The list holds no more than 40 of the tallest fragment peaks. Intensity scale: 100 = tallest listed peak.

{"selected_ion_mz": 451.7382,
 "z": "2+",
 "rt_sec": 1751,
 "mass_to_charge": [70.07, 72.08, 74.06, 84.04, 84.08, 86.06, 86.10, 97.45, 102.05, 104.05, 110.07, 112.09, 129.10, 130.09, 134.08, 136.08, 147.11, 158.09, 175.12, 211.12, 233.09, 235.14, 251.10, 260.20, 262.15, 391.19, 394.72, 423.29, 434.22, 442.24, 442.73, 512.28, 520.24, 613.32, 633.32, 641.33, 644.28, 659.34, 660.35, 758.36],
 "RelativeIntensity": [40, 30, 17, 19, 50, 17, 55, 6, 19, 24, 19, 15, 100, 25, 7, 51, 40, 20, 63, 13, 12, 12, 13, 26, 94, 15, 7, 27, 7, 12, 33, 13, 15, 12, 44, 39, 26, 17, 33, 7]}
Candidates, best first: {"[Acetyl]-ARLEESR": "high, 85%"}
Modified residues: acetylation on the N-terminus | Error: +0.1 ppm | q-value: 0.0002 | Observed mass: 901.462 Da | Stretches of unproven order: A1-R2
Marked peaks: 175.12 = y1, 262.15 = y2, 391.19 = y3, 520.24 = y4, 633.32 = y5, 512.28 = b4, 641.33 = b5, 158.09 = y1-NH3, 86.06 = a1, 442.73 = parent-H2O++, 84.04 = immonium E-H2O, 86.10 = immonium L/I, 102.05 = immonium E, 112.09 = immonium R-NH3

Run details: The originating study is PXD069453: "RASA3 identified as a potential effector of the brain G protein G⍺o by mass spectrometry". The analysed material came from Mus musculus. The sample: material: whole brain lysate immunoprecipitate; treatment: control IgG IP; extract: gel plug in-gel tryptic digest. Protease used: trypsin. The mass spectrometer was Q Exactive Plus.